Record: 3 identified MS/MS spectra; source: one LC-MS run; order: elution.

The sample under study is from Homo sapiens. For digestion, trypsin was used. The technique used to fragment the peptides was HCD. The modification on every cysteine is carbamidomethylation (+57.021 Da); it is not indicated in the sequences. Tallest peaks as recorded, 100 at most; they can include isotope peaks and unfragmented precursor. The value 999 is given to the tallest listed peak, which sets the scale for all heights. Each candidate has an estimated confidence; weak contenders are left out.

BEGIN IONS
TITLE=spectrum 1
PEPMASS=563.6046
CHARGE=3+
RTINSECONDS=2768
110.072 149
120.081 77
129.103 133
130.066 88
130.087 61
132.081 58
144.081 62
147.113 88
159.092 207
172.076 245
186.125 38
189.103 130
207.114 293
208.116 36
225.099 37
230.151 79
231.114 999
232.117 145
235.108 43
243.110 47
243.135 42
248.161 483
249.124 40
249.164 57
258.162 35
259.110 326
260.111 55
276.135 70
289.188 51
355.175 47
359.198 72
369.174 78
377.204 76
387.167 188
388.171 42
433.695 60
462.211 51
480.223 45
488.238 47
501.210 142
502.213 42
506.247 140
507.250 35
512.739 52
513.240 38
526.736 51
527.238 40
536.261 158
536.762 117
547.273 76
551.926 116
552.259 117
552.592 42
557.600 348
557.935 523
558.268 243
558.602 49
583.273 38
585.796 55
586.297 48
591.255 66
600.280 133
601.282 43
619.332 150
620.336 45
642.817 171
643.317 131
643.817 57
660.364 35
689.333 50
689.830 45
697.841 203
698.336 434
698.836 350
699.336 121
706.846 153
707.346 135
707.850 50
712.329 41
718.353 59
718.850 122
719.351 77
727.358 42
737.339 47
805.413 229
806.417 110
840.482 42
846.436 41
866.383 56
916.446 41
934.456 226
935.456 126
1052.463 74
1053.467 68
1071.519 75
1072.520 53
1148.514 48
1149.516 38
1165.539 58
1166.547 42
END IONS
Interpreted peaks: 147.11: y1, 248.16: y2, 377.20: y3, 506.25: y4, 619.33: y5, 805.41: y6, 934.46: y7, 1071.52: y8, 536.26: y8++, 585.80: y9++, 642.82: y10++, 706.85: y11++, 129.10: y1-H2O, 130.09: y1-NH3, 230.15: y2-H2O, 359.20: y3-H2O, 488.24: y4-H2O, 916.45: y7-H2O, 697.84: y11-H2O++, 698.34: y11-NH3++, 259.11: b2-H2O, 387.17: b3-H2O, 501.21: b4-H2O, 600.28: b5-H2O, 737.34: b6-H2O, 369.17: b6-H2O++, 866.38: b7-H2O, 433.70: b7-H2O++, 1052.46: b8-H2O, 526.74: b8-H2O++, 1165.54: b9-H2O, 583.27: b9-H2O++, 249.12: a2, 557.60: prec-H2O+++, 243.11: internal QN, 243.14: internal LE, 276.14: internal FQ, 480.22: internal NVHE, 552.26: internal VHEW, 110.07: Imm-H, 120.08: Imm-F, 159.09: Imm-W, 249.16: y2 isotope, 260.11: b2-H2O isotope, 388.17: b3-H2O isotope, 502.21: b4-H2O isotope, 507.25: y4 isotope, 527.24: b8-H2O++ isotope, 536.76: y8++ isotope, 557.94: prec-H2O+++ isotope, 558.27: prec-H2O+++ 2nd isotope, 558.60: prec-H2O+++ 3rd isotope, 586.30: y9++ isotope, 601.28: b5-H2O isotope, 620.34: y5 isotope, 643.32: y10++ isotope, 643.82: y10++ 2nd isotope, 698.84: y11-NH3++ isotope, 699.34: y11-NH3++ 2nd isotope, 707.35: y11++ isotope, 707.85: y11++ 2nd isotope, 806.42: y6 isotope, 935.46: y7 isotope, 1053.47: b8-H2O isotope, 1072.52: y8 isotope, 1166.55: b9-H2O isotope
Possible peptides:
  (+42.01)-SFQNVHEWLEETK | near certain
Formula: C76H109N19O25
Calculated mass: 1687.7842 Da
Mass error: +4.6 ppm
Residues whose order the peaks leave open: S1-F2

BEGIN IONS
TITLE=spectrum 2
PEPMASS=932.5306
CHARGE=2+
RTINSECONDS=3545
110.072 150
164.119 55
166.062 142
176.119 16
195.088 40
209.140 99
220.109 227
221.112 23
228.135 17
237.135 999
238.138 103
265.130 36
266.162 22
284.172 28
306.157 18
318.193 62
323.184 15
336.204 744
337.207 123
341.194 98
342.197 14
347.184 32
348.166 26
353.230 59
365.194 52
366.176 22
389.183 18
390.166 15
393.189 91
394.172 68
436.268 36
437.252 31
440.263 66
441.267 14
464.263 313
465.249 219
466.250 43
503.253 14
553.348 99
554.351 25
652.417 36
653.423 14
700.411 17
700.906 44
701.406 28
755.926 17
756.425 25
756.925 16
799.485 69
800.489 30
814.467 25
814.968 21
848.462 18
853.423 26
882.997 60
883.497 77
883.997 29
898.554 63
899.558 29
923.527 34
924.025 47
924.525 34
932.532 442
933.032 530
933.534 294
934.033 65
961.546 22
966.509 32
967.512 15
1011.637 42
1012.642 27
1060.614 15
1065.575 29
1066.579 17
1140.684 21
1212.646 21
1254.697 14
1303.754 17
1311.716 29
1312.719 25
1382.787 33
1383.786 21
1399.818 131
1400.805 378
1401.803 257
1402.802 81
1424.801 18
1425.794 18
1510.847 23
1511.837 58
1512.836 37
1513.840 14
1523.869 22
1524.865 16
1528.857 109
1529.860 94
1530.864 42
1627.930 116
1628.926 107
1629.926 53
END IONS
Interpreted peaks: 284.17: y2, 341.19: y3, 440.26: y4, 553.35: y5, 652.42: y6, 799.49: y7, 898.55: y8, 1011.64: y9, 1140.68: y10, 1303.75: y11, 1400.81: y12, 700.91: y12++, 1528.86: y13, 1627.93: y14, 814.47: y14++, 883.00: y15++, 237.14: b2, 336.20: b3, 464.26: b4, 853.42: b7, 966.51: b8, 1065.58: b9, 1212.65: b10, 1311.72: b11, 1424.80: b12, 1523.87: b13, 266.16: y2-H2O, 323.18: y3-H2O, 1511.84: y13-NH3, 756.43: y13-NH3++, 318.19: b3-H2O, 209.14: a2, 436.27: a4, 923.53: prec-H2O++, 924.03: prec-NH3++, 932.53: prec++, 195.09: internal GH, 228.14: internal VQ, 365.19: internal HVQ, 389.18: internal QPY, 390.17: internal PYQ(+0.98), 503.25: internal PYQ(+0.98)I, 110.07: Imm-H, 238.14: b2 isotope, 337.21: b3 isotope, 342.20: y3 isotope, 441.27: y4 isotope, 554.35: y5 isotope, 653.42: y6 isotope, 701.41: y12++ isotope, 756.93: y13-NH3++ isotope, 800.49: y7 isotope, 814.97: y14++ isotope, 883.50: y15++ isotope, 884.00: y15++ 2nd isotope, 899.56: y8 isotope, 924.53: prec-NH3++ isotope, 933.03: prec++ isotope, 933.53: prec++ 2nd isotope, 934.03: prec++ 3rd isotope, 967.51: b8 isotope, 1012.64: y9 isotope, 1066.58: b9 isotope, 1312.72: b11 isotope, 1401.80: y12 isotope, 1402.80: y12 2nd isotope, 1425.79: b12 isotope, 1512.84: y13-NH3 isotope, 1513.84: y13-NH3 2nd isotope, 1524.87: b13 isotope, 1529.86: y13 isotope, 1530.86: y13 2nd isotope, 1628.93: y14 isotope, 1629.93: y14 2nd isotope
Possible peptides:
  VHVQPYQ(+0.98)IVFVLVGHK | near certain
Formula: C90H138N22O21
Calculated mass: 1863.0407 Da
Mass error: +3.2 ppm
Residues whose order the peaks leave open: H15-K16

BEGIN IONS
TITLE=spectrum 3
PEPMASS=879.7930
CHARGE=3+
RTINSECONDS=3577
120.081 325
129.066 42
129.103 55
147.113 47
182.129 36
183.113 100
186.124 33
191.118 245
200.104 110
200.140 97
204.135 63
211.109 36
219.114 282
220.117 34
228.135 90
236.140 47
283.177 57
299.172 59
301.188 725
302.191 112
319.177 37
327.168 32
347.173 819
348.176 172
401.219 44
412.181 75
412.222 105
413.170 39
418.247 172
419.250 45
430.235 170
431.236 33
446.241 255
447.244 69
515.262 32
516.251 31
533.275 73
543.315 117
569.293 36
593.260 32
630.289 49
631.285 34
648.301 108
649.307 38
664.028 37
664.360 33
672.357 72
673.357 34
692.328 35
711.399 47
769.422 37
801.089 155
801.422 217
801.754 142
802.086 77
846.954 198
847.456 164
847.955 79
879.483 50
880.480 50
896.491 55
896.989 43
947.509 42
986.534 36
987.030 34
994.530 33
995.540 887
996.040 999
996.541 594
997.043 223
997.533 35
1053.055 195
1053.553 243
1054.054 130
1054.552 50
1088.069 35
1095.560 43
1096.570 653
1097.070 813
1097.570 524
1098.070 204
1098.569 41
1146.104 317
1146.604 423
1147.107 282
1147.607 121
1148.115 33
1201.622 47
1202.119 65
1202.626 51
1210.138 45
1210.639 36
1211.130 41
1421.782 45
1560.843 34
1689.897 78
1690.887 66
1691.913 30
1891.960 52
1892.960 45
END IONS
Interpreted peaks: 147.11: y1, 204.14: y2, 301.19: y3, 430.24: y4, 543.32: y5, 672.36: y6, 1421.78: y12, 711.40: y12++, 846.95: y15++, 896.49: y16++, 995.54: y18++, 1053.06: y19++, 1096.57: y20++, 1146.10: y21++, 1210.14: y22++, 219.11: b2, 347.17: b3, 446.24: b4, 533.28: b5, 648.30: b6, 129.10: y1-H2O, 186.12: y2-H2O, 283.18: y3-H2O, 412.22: y4-H2O, 986.53: y18-H2O++, 1201.62: y22-NH3++, 515.26: b5-H2O, 516.25: b5-NH3, 630.29: b6-H2O, 1095.56: b20-H2O++, 191.12: a2, 319.18: a3, 418.25: a4, 200.10: internal AQ, 200.14: internal QV-CO, 228.14: internal QV, 299.17: internal AQV, 569.29: internal PTVGVD, 120.08: Imm-F, 220.12: b2 isotope, 302.19: y3 isotope, 348.18: b3 isotope, 419.25: a4 isotope, 431.24: y4 isotope, 447.24: b4 isotope, 649.31: b6 isotope, 673.36: y6 isotope, 847.46: y15++ isotope, 847.96: y15++ 2nd isotope, 896.99: y16++ isotope, 987.03: y18-H2O++ isotope, 996.04: y18++ isotope, 996.54: y18++ 2nd isotope, 997.04: y18++ 3rd isotope, 1053.55: y19++ isotope, 1054.05: y19++ 2nd isotope, 1054.55: y19++ 3rd isotope, 1097.07: y20++ isotope, 1097.57: y20++ 2nd isotope, 1098.07: y20++ 3rd isotope, 1146.60: y21++ isotope, 1147.11: y21++ 2nd isotope, 1147.61: y21++ 3rd isotope, 1202.12: y22-NH3++ isotope, 1202.63: y22-NH3++ 2nd isotope, 1210.64: y22++ isotope
Possible peptides:
  FAQVSDPTVGVDFFSRLVEIEPGK | near certain
Formula: C121H185N29O37
Calculated mass: 2636.3486 Da
Mass error: +3.2 ppm
Residues whose order the peaks leave open: F1-A2, P7-T8, G10-D12, F13-V18